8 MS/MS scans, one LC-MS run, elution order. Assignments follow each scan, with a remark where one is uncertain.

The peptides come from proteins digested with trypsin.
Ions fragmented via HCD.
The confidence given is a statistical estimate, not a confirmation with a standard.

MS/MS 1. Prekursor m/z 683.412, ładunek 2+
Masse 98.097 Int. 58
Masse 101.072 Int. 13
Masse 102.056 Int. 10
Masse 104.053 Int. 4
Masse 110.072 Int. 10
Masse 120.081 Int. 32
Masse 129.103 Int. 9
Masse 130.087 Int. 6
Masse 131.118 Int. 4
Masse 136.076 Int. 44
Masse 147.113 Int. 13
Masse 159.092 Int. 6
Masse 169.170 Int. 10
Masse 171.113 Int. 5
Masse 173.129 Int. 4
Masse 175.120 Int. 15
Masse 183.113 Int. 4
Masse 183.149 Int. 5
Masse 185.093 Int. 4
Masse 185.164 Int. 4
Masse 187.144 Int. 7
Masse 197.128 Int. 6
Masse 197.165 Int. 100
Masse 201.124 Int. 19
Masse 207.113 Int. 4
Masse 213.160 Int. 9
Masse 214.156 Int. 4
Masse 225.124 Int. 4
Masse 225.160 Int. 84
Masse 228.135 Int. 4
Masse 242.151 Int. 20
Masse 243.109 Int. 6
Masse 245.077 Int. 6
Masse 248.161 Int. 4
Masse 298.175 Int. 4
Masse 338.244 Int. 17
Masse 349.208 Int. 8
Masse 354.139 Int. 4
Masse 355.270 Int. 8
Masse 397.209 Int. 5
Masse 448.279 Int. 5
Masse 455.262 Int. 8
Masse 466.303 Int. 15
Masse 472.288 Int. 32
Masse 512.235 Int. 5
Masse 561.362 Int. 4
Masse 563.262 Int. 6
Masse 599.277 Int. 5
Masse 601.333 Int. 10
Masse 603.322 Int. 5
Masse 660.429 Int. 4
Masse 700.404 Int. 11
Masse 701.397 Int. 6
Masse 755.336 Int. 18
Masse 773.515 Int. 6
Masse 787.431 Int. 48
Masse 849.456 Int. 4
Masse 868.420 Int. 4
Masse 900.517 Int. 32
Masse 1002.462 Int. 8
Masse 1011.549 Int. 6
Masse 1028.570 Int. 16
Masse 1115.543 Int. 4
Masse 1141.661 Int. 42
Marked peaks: 98.10 [a1]; 101.07 [imm(Q)]; 102.06 [imm(E)]; 173.13 [internal-LS-CO]; 175.12 [y1]; 183.11 [internal-LS-H2O]; 185.16 [internal-VL-CO]; 197.17 [a2]; 201.12 [internal-LS]; 213.16 [internal-VL]; 214.16 [internal-LQ-CO]; 225.16 [b2]; 242.15 [internal-LQ]; 298.18 [internal-PLS]; 338.24 [b3]; 455.26 [y4-NH3]; 466.30 [b4]; 472.29 [y4]; 601.33 [y5]; 700.40 [y6]; 787.43 [y7]; 900.52 [y8]; 1011.55 [y9-NH3]; 1028.57 [y9]; 1141.66 [y10]
Proposed peptide: [Delta:H(2)C(2)]-VVLQLSVEPLSR (80%)

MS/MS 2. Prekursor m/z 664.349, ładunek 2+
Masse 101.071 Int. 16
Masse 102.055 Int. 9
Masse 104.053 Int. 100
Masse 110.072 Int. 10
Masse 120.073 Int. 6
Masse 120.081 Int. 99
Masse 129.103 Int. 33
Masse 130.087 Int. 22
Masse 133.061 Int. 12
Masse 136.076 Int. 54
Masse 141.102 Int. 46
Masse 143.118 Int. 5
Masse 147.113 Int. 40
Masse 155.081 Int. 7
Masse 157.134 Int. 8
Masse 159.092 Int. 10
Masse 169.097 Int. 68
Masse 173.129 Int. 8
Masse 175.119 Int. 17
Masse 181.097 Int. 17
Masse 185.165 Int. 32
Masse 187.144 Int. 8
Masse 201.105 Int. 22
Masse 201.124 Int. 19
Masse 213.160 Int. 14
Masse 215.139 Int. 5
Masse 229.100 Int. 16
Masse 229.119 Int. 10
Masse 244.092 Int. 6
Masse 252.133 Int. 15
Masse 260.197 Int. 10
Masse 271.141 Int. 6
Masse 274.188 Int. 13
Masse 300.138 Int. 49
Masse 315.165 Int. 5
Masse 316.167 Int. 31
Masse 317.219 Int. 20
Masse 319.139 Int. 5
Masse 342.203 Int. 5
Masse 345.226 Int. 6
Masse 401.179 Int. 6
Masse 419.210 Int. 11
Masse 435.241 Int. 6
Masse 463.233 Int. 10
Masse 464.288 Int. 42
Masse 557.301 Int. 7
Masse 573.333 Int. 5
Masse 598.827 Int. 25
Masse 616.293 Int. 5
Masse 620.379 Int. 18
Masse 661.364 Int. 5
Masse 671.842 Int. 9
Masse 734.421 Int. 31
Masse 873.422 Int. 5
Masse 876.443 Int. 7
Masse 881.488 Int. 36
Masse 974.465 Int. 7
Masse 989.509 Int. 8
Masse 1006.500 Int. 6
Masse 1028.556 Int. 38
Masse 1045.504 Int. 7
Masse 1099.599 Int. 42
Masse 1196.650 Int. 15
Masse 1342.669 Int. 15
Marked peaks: 104.05 [imm(M)]; 120.08 [imm(F)]; 129.10 [y1-H2O]; 130.09 [y1-NH3]; 141.10 [internal-PA-CO]; 147.11 [y1]; 169.10 [internal-PA]; 201.11 [a2]; 229.10 [b2]; 260.20 [y2]; 271.14 [internal-NGV]; 300.14 [b3]; 316.17 [internal-PAF]; 317.22 [y3]; 319.14 [internal-FNG]; 463.23 [internal-PAFF]; 464.29 [y4]; 598.83 [y11^2]; 620.38 [y6]; 734.42 [y7]; 881.49 [y8]; 1028.56 [y9]; 1099.60 [y10]; 1196.65 [y11]
Proposed peptide: MPAFFNGVFGLK (99%)
Modified residues: none; Bond coverage: 10 of 11; Order not fixed by the main ion series: G7-V8

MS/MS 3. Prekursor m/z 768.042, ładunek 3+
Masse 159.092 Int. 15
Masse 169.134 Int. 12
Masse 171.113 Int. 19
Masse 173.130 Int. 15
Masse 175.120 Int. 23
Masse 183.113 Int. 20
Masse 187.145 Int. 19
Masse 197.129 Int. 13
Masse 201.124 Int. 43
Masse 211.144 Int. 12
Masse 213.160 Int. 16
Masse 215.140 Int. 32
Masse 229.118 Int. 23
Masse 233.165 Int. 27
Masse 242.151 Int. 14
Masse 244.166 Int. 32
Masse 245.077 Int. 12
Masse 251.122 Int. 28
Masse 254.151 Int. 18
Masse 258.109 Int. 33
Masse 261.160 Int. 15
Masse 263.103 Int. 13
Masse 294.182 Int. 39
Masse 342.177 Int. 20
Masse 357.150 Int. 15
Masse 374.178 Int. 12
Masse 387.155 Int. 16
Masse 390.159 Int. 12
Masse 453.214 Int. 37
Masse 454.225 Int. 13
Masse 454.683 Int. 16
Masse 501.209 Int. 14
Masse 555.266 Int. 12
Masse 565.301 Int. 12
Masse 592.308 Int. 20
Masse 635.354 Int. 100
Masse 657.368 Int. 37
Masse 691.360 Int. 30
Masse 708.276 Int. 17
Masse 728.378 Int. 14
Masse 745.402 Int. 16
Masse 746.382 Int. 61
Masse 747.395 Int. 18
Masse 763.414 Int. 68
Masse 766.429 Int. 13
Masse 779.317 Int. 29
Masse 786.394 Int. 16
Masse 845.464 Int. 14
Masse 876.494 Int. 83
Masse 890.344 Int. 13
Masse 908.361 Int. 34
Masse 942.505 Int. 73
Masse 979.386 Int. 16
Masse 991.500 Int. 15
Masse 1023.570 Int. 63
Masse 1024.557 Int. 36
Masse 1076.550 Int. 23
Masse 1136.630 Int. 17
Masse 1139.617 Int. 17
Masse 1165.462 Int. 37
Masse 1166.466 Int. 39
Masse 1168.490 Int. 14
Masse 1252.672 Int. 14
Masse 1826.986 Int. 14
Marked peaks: 251.12 [a2]; 258.11 [internal-AAD]; 261.16 [y4^2]; 294.18 [y2]; 342.18 [internal-GGNL]; 357.15 [internal-QGGN]; 387.16 [internal-EAAD]; 635.35 [y6]; 708.28 [b8]; 746.38 [y7-NH3]; 763.41 [y7]; 779.32 [b9]; 876.49 [y8]; 890.34 [b10-H2O]; 908.36 [b10]; 979.39 [b11]; 1023.57 [y9]; 1165.46 [b13]; 1166.47 [b13 13C]
Proposed peptide: MFGGGGSNAEAADLFIQGGNLFK isolated at M+1 (99%)
Modified residues: none; Bond coverage: 11 of 22; Order not fixed by the main ion series: M1-N8, A12-D13, N20-L21, F22-K23

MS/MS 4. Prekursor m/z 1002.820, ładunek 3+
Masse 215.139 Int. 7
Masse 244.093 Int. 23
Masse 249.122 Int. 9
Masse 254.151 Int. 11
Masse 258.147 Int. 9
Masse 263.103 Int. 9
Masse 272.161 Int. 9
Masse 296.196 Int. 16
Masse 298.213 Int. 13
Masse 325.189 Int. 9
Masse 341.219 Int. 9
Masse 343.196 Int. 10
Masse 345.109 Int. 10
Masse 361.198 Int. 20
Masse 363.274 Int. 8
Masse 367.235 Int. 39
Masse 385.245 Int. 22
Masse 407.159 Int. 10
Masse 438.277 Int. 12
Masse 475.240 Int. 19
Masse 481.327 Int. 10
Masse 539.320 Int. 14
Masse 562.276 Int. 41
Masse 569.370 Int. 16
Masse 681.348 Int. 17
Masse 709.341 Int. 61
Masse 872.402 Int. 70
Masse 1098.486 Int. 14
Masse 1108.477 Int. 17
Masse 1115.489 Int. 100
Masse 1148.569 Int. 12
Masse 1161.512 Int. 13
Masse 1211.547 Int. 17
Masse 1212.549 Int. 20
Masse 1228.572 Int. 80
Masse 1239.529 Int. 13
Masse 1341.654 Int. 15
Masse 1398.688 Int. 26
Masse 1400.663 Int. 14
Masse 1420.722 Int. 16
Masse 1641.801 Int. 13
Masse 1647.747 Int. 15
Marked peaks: 244.09 [internal-DQ]; 254.15 [internal-SLA-H2O]; 263.10 [internal-FD]; 272.16 [internal-SLA]; 298.21 [b3]; 341.22 [internal-LLN]; 361.20 [y2]; 367.24 [b4-H2O]; 385.25 [b4]; 475.24 [y3]; 562.28 [y4]; 569.37 [b6]; 709.34 [y5]; 872.40 [y6]; 1115.49 [y8]; 1211.55 [y9-NH3]; 1212.55 [y9-NH3 13C]; 1228.57 [y9]; 1341.65 [y10]; 1398.69 [y11]; 1647.75 [b18-NH3]
Proposed peptide: ALLSLATSSGSFDGGDQGLLNEYFSNWR isolated at M+1 (90%)
Modified residues: none; Bond coverage: 12 of 27; Order not fixed by the main ion series: A1-L3, L5-A6, T7-Q17, N21-E22, W27-R28

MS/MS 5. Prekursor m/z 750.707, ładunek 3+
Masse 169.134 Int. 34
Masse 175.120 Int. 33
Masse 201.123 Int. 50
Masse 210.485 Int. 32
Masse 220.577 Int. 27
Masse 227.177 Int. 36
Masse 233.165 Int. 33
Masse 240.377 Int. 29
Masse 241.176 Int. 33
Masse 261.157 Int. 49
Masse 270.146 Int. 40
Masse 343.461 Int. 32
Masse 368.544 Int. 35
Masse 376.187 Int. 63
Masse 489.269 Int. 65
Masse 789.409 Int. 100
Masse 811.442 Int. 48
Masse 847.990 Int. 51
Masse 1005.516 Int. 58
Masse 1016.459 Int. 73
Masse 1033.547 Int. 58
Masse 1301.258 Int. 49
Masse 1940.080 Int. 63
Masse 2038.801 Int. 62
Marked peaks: 261.16 [y2]; 376.19 [y3]; 489.27 [y4]; 789.41 [y7]; 1016.46 [b10]; 1033.55 [y9]
Proposed peptide: DGLNETDSALVTMINSVIDNK isolated at M+1 (90%)
Modified residues: none; Bond coverage: 6 of 20; Order not fixed by the main ion series: D1-L10, V11-T12, M13-I14, N15-V17, N20-K21

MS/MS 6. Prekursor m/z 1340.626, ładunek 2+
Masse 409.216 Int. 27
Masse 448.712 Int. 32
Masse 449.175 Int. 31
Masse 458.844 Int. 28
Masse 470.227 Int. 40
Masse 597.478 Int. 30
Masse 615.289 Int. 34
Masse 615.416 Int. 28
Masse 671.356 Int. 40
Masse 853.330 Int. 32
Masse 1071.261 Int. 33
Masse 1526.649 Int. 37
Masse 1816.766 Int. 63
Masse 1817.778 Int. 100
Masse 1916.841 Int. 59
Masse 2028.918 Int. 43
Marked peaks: 409.22 [y3]; 671.36 [y5]; 1526.65 [y12]; 1817.78 [y14]; 1916.84 [y15]
Proposed peptide: YSITDALVYQFEDN[Deamidated]SFDYVFSR (55%)

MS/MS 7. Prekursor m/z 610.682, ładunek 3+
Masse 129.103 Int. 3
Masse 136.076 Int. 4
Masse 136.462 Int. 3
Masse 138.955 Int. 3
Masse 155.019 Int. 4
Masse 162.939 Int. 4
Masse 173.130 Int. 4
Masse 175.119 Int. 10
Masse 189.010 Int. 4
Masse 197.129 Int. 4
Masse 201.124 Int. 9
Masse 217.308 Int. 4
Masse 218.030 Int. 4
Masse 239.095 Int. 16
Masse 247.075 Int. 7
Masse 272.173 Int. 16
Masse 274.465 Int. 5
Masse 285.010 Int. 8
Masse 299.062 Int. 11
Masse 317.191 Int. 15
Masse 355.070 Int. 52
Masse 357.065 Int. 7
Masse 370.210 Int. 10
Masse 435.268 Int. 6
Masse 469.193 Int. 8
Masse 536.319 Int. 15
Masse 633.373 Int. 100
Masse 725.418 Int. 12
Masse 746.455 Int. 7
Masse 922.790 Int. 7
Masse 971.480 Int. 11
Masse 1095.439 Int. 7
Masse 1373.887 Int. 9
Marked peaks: 175.12 [y1]; 247.08 [internal-MD]; 317.19 [y5^2]; 370.21 [b3]; 435.27 [y3]; 536.32 [y4]; 633.37 [y5]; 725.42 [b6]; 746.46 [y6]; 971.48 [b8]
Proposed peptide: QLQLELMDLIPTFIR (99%)
Modified residues: none; Bond coverage: 8 of 14; Order not fixed by the main ion series: Q1-Q3, L4-L6, M7-D8, F13-I14

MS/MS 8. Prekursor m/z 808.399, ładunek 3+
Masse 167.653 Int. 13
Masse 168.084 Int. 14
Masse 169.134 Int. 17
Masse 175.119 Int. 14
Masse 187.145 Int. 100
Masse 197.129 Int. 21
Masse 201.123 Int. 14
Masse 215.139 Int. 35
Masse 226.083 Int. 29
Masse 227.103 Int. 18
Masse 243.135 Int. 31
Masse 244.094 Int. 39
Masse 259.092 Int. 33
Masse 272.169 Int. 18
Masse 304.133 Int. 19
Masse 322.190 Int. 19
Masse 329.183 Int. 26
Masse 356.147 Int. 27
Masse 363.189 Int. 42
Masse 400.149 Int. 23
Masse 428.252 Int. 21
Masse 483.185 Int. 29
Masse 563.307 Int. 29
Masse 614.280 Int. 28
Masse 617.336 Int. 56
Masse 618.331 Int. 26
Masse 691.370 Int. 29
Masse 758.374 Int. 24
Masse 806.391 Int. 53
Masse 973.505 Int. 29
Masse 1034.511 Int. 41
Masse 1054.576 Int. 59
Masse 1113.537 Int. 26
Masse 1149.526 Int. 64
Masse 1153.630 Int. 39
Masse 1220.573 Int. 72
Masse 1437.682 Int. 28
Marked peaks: 187.15 [a2]; 197.13 [b2-H2O]; 201.12 [internal-VT]; 215.14 [b2]; 243.14 [internal-LE]; 244.09 [internal-DQ]; 259.09 [internal-EE]; 304.13 [internal-TMA]; 329.18 [b3]; 363.19 [y3]; 428.25 [b4]; 563.31 [y5]; 691.37 [y6]; 806.39 [y7]; 973.51 [b9]; 1034.51 [y9]; 1149.53 [y10]; 1220.57 [y11]
Proposed peptide: TLNVTMALEEVADDIDQSLSEK isolated at M+2 (99%)
Modified residues: none; Bond coverage: 11 of 21; Order not fixed by the main ion series: T1-L2, T5-E9, E10-V11, D14-I15, S18-L19, S20-K22